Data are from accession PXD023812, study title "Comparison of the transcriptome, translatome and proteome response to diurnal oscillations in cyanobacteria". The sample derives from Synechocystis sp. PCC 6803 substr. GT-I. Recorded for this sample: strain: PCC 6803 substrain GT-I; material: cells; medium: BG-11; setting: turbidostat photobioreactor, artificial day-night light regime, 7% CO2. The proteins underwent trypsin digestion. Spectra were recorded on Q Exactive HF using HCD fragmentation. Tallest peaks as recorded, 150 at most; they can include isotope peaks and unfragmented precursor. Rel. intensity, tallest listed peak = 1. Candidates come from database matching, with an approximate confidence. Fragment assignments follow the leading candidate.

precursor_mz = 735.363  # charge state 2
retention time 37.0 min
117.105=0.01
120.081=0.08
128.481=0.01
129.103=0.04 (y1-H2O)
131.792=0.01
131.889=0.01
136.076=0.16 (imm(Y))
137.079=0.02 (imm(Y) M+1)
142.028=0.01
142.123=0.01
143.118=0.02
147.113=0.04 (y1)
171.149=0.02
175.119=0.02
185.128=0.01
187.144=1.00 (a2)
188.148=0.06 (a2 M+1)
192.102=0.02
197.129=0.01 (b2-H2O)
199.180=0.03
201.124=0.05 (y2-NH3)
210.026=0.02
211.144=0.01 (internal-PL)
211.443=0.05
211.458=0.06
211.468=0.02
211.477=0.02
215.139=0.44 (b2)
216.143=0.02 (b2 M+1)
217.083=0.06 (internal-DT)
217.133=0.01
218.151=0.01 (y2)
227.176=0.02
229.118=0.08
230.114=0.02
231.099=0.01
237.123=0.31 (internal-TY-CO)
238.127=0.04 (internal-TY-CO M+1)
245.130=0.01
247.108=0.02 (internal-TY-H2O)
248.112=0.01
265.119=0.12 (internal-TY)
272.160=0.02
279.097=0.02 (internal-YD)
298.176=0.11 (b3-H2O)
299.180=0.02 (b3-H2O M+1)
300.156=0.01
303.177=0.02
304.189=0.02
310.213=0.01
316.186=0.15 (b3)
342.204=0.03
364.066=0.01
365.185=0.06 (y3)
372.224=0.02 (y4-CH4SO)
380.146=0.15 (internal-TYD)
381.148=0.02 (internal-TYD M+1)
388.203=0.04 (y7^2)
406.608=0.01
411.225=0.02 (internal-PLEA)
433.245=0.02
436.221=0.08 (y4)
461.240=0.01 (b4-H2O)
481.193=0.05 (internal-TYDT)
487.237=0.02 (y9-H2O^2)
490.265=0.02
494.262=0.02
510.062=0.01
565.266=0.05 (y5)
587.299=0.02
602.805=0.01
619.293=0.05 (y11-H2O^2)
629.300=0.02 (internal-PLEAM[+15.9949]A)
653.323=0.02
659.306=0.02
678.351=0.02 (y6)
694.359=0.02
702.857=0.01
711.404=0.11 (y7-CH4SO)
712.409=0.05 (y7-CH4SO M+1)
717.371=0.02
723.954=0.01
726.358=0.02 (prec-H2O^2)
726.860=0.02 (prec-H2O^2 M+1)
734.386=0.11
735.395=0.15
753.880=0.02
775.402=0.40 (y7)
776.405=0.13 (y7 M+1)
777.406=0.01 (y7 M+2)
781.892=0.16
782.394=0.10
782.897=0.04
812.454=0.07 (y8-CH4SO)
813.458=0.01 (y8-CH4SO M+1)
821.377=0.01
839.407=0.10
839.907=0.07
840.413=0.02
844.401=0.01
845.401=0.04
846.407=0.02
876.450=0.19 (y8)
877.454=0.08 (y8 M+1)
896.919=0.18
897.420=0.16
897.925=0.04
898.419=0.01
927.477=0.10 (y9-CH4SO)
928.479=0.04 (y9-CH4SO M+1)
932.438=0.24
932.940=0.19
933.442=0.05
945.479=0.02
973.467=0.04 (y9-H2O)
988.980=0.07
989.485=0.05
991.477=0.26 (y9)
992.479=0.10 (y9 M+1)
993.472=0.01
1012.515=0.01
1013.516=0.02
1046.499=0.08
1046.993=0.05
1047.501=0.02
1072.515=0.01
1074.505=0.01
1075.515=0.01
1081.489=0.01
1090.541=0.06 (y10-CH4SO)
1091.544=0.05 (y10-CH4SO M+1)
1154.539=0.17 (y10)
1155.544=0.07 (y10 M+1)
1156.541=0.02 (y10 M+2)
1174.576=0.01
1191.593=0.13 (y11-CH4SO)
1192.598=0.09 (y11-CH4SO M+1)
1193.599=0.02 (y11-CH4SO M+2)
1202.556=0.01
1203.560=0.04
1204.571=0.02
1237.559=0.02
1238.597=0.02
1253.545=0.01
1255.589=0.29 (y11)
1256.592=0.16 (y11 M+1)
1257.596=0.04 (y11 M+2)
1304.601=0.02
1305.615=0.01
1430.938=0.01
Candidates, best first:
1. TITYDTPLEAM[+15.9949]AK	0.99
Mods: oxidation on M11; Chemical formula: C64H104N14O23S; Intensity explained: 65%; Backbone bonds with an ion: 11 of 12; Species: Synechocystis sp.; Precursor neutral mass: 1468.711 Da